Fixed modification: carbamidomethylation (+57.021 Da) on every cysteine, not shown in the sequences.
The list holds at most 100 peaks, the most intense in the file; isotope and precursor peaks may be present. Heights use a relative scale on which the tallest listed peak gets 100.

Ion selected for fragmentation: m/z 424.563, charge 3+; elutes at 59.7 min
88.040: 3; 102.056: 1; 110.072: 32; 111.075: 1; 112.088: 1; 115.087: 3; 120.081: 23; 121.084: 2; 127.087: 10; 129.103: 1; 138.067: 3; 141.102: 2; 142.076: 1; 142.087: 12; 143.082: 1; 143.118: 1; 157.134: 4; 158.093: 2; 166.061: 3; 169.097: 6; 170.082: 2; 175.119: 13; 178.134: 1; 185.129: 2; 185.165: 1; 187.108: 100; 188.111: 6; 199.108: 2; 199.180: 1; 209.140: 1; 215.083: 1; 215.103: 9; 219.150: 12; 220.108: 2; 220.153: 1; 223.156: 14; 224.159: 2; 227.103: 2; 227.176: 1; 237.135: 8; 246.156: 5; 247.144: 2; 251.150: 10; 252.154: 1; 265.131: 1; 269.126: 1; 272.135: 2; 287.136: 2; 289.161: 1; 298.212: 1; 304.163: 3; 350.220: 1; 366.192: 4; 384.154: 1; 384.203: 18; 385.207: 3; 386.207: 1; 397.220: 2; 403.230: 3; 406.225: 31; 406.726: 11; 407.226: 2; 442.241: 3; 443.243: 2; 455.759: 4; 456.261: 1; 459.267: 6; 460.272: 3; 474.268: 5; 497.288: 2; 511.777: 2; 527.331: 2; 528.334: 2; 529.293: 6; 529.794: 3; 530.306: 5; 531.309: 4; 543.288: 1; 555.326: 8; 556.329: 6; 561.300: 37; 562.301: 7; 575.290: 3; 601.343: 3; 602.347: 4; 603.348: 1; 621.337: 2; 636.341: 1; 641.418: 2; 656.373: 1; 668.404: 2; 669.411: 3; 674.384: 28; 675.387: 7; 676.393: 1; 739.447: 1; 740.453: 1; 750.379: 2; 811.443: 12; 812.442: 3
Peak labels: 187.108 = a2; 561.300 = y5; 110.072 = imm H; 406.225 = y7²⁺; 674.384 = y6; 120.081 = imm F; 384.203 = int FVH; 223.156 = int HI-CO; 175.119 = y1; 811.443 = y7; 219.150 = int VF-CO; 406.726 = y7²⁺+i; 251.150 = int HI; 215.103 = b2; 237.135 = int VH; 675.387 = y6+i; 562.301 = y5+i; 188.111 = a2+i; 529.293 = y9²⁺; 474.268 = y4; 455.759 = y8²⁺; 88.040 = a1; 812.442 = y7+i; 385.207 = int FVH+i; 403.230 = y3; 529.794 = y9²⁺+i; 304.163 = y2; 287.136 = y2-NH3; 407.226 = y7²⁺+2i; 397.220 = y7-H2O²⁺; 247.144 = int VF; 497.288 = int FVHI; 224.159 = int HI-CO+i; 158.093 = y1-NH3; 121.084 = imm F+i; 350.220 = int VHI; 386.207 = int FVH+2i; 456.261 = y8²⁺+i; 112.088 = imm R-NH3; 209.140 = int VH-CO; 220.153 = int VF-CO+i; 252.154 = int HI+i; 676.393 = y6+2i; 111.075 = imm H+i; 636.341 = p²⁺; 102.056 = imm E; 543.288 = y5-H2O; 656.373 = y6-H2O
Best match: DVFVHISAVER [secure]
Mods: none | Molecular formula: C57H90N16O17 | Theoretical neutral mass: 1270.6670 Da | Intensity explained: 75% | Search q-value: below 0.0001 | Protein: Cold-shock DNA-binding protein family (Pden_0954, A1B0M1) | Residues: 26-36 | Species: Paracoccus denitrificans

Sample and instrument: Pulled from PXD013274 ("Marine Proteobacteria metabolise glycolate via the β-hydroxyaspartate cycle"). Derived from Paracoccus denitrificans PD1222. Sample conditions: strain: PD1222; material: cells; time: mid-exponential phase; extract: SDS lysate, tryptic peptides (SP3). The enzyme used for digestion was trypsin. The peptides were measured on Q Exactive.